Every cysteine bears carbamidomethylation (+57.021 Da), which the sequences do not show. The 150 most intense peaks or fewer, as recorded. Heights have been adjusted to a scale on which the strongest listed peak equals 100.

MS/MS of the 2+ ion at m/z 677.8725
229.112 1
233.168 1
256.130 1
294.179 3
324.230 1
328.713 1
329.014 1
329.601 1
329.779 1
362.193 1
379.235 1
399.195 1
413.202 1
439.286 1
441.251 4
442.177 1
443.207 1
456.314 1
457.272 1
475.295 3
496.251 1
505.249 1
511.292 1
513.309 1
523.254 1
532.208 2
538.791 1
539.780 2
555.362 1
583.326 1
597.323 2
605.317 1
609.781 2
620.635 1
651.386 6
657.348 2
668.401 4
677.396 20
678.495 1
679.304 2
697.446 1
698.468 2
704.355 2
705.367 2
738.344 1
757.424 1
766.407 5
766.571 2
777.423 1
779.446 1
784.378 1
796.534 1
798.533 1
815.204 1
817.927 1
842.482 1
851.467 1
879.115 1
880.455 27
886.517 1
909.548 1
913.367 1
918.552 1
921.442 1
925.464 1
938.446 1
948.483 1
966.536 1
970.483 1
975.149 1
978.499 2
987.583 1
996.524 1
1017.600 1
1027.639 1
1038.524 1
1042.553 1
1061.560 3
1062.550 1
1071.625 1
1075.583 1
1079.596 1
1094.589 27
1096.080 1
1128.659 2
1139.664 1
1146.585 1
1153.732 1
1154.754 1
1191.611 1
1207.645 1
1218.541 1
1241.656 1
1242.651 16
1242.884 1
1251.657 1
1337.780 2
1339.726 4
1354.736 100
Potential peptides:
1. LFK(hib)NDPLFFK [good]
Mods: hydroxyisobutyrylation on K3; Molecular formula: C68H99N13O16; Bonds covered: 7 of 9; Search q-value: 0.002; From protein: Serine beta-lactamase-like protein LACTB, mitochondrial (Lactb, Q9EP89); Residues: 311-320; Observed mass: 1353.730 Da
Annotated peaks:
y2 294.179
y3 441.251
y5 651.386
y6 766.407
y7 880.455
y8 1094.589
y9 1241.656
b3 475.295
b5 704.355
b8 1061.560
y8-H2O^2 538.791
b3-H2O 457.272
b6-NH3 784.378
b9-NH3 1191.611
a2 233.168
prec 1354.736

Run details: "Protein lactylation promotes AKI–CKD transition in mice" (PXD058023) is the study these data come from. The material is from Mus musculus. Recorded for this sample: material: kidney. The protease here was trypsin. Tandem mass spectra were obtained on timsTOF Pro. Multiply charged fragments may be listed at their singly charged m/z, since the data were charge-deconvoluted.